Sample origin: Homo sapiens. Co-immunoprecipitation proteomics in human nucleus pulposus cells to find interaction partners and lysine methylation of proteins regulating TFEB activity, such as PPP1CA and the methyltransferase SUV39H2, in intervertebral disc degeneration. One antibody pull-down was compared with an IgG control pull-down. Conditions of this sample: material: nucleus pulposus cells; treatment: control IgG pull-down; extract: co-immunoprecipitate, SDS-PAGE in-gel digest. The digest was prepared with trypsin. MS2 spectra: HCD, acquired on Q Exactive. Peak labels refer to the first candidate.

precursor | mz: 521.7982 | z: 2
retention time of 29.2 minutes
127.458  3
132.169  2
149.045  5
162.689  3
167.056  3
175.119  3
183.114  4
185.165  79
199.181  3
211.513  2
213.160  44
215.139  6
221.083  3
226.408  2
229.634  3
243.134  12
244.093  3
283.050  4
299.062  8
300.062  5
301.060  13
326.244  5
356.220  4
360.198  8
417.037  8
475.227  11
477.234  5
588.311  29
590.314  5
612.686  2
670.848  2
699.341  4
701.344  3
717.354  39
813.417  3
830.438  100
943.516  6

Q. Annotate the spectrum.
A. y1 at 175.119 | y3 at 360.198 | y4 at 475.227 | y5 at 588.311 | y6 at 717.354 | y7 at 830.438 | y8 at 943.516 | b2 at 213.160 | b3 at 326.244 | y6-H2O at 699.341 | y7-NH3 at 813.417 | a2 at 185.165 | int. LE-CO at 215.139 | int. LE at 243.134 | int. ILE at 356.220

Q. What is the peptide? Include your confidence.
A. VILEIDNAR
Confidence in the match: confident, 99%

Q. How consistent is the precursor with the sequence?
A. Error in ppm: 0.0 (calculated m/z 521.7982).

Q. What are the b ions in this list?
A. b2 and b3.

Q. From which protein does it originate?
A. Keratin, type I cytoskeletal 15 (KRT15, P19012), residues 177 to 185 (other genes whose proteins hold it: 1).

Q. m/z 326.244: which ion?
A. That's b3 at m/z 326.244, in other words the first 3 residues (VIL), charge 1+.